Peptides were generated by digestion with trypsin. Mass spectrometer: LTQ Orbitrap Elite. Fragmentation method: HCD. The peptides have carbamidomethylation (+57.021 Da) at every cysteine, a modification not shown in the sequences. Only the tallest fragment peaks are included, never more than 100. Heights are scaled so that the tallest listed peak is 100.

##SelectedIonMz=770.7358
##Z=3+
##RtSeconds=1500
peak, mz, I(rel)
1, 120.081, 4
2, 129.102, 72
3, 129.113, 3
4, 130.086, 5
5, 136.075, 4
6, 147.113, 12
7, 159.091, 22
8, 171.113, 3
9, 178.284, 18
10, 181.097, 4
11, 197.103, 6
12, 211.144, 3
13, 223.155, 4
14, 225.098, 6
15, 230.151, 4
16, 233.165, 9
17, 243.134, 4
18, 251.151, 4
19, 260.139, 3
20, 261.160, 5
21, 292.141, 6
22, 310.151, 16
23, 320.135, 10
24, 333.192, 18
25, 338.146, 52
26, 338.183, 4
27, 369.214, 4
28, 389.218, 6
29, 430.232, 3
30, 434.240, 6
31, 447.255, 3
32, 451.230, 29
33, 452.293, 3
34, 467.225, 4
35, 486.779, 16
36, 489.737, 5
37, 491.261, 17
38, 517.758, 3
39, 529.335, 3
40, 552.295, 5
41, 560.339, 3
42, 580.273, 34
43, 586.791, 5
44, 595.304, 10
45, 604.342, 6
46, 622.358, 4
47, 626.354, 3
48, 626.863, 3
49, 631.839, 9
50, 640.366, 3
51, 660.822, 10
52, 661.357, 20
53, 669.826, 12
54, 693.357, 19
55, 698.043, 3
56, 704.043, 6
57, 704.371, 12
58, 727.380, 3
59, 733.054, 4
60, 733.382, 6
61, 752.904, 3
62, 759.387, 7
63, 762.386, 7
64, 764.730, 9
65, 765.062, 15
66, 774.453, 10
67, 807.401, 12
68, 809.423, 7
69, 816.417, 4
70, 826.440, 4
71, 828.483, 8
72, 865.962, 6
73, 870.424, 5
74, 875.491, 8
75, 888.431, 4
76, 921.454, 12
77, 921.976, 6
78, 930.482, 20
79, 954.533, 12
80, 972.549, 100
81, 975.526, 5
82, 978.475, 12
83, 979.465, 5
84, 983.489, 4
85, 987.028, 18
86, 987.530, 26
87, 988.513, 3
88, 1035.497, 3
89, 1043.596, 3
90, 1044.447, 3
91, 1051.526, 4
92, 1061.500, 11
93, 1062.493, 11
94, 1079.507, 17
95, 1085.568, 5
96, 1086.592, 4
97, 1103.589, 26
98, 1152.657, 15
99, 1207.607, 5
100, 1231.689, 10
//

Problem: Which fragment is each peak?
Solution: y1-H2O at 129.102, y1-NH3 at 130.086, y1 at 147.113, W immonium at 159.091, int(LG) at 171.113, int(SH-CO) at 197.103, int(HL-CO) at 223.155, int(SH) at 225.098, int(TK) at 230.151, int(LE) at 243.134, int(HL) at 251.151, a3 at 310.151, b3-H2O at 320.135, y2 at 333.192, b3 at 338.146, int(SHL) at 338.183, int(PTLG) at 369.214, y3 at 434.240, b4 at 451.230, int(SHLE) at 467.225, y9++ at 486.779, b9++ at 489.737, y4 at 491.261, y10++ at 552.295, b5 at 580.273, b11-H2O++ at 595.304, y5 at 604.342, b12-H2O++ at 660.822, b12++ at 669.826, b6 at 693.357, y19+++ at 704.043, y19+++ M+1 at 704.371, y20+++ at 733.054, y20+++ M+1 at 733.382, precursor-H2O+++ at 764.730, precursor-NH3+++ at 765.062, y7 at 774.453, b7 at 807.401, y15++ at 809.423, b15-H2O++ at 816.417, y16++ at 865.962, y8 at 875.491, y17-NH3++ at 921.976, y17++ at 930.482, y9-H2O at 954.533, y9 at 972.549, b9 at 978.475, y18++ at 987.028, y18++ M+1 at 987.530, b10-H2O at 1061.500, b10-NH3 at 1062.493, b10 at 1079.507, y10-H2O at 1085.568, y10 at 1103.589, b11 at 1207.607, y11 at 1231.689

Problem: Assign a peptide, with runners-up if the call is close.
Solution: (ac)-ASHLELNNGTKMPTLGLGTWK
Probability: 0.99
Other possibilities: n/a